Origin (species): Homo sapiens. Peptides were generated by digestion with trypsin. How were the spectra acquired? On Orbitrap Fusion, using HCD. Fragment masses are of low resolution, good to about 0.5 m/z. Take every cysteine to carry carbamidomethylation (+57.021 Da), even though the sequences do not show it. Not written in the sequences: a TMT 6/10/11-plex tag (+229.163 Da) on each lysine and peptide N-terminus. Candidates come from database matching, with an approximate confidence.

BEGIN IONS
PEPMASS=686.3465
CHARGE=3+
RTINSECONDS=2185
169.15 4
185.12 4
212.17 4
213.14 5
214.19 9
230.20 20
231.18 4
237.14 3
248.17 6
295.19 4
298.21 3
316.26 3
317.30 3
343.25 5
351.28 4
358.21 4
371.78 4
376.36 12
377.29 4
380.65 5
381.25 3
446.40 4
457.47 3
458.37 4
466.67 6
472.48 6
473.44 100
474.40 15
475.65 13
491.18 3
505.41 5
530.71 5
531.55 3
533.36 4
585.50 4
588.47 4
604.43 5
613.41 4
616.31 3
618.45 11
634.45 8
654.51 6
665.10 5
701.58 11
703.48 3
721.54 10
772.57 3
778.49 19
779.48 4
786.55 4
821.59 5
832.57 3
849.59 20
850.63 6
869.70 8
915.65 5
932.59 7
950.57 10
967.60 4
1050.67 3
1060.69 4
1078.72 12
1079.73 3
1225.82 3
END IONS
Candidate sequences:
1. SESTSGATQFM(ox)PDPK (prob. 0.99)
Calculated monoisotopic mass: 2056.0189 Da; Precursor error: -0.6 ppm; Intensity explained: 54%; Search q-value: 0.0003; Source protein: MICOS complex subunit MIC27 (APOOL, Q6UXV4); Residues: 235-249; Organism: Homo sapiens; Stretches of unproven order: M11-P12
What each peak is:
- b1, 317.30
- y1, 376.36
- y1 isotope, 377.29
- b2, 446.40
- y2, 473.44
- y2 isotope, 474.40
- a3, 505.41
- b3, 533.36
- y3, 588.47
- b10²⁺, 613.41
- b4, 634.45
- b5, 721.54
- b6, 778.49
- b6 isotope, 779.48
- y5, 832.57
- b7, 849.59
- b7 isotope, 850.63
- b8-H2O, 932.59
- b8, 950.57
- b9, 1078.72
- b9 isotope, 1079.73
- b10, 1225.82